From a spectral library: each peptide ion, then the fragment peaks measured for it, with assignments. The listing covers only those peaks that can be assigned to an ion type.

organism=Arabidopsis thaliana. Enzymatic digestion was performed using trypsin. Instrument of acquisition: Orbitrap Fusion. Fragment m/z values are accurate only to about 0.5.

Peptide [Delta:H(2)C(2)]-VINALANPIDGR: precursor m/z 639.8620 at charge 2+
175.18 | 6 y1
211.28 | 96 a2
232.18 | 19 y2
239.25 | 42 b2
347.30 | 5 y3
353.28 | 45 b3
354.29 | 9 b3 13C
396.34 | 5 a4
424.34 | 62 b4
425.38 | 15 b4 13C
509.37 | 4 a5
537.37 | 19 b5
538.41 | 7 b5 13C
540.42 | 4 y5-NH3
557.42 | 28 y5
558.49 | 8 y5 13C
608.48 | 8 b6
671.43 | 33 y6
672.40 | 11 y6 13C
742.48 | 63 y7
743.47 | 21 y7 13C
819.51 | 3 b8
855.55 | 34 y8
856.54 | 16 y8 13C
926.57 | 23 y9
927.57 | 14 y9 13C
1023.60 | 7 y10-NH3
1024.65 | 5 y10-NH3 13C
1040.67 | 100 y10
1041.64 | 53 y10 13C
1153.68 | 1 y11
Conf.: 90%